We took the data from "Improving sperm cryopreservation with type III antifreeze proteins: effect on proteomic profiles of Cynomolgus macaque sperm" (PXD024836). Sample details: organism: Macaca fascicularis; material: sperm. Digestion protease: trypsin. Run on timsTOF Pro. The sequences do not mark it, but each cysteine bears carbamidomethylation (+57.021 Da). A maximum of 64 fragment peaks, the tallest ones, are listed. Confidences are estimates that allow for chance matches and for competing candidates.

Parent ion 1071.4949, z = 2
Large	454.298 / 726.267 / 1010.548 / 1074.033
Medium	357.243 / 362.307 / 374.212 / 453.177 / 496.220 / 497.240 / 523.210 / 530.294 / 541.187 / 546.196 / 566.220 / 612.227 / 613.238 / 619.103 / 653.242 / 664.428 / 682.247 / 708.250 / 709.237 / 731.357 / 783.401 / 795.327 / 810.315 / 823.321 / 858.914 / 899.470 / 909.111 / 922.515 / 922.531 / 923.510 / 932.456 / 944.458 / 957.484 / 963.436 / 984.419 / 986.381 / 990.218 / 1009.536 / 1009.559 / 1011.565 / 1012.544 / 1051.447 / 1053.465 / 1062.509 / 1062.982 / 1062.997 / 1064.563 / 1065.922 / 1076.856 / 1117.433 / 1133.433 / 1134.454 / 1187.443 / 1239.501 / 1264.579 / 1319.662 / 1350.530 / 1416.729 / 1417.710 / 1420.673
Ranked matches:
- DYFDANPYFSEEPLPPIK, probability 0.99
PTMs: none
Chemical formula: C102H140N20O31
Calculated monoisotopic mass: 2140.9993 Da
Precursor mass error: -11.2 ppm
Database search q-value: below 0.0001
Neutral mass: 2140.975 Da
Order not shown by the fragments: D1-Y2, P13-L14, P16-K18
Explained peaks:
ion	m/z
b6	726.267
y4	454.298
b6-H2O	708.250
y12	1416.729
y9	1009.559
y3	357.243
b4	541.187
y6	664.428
y15 2+	858.914
b9	1133.433
precursor-NH3 2+	1062.997
y8	922.531
a7	795.327
b8	986.381
y16 2+	932.456
precursor-H2O 2+	1062.509
y11	1319.662
b5	612.227
b7	823.321
b6-NH3	709.237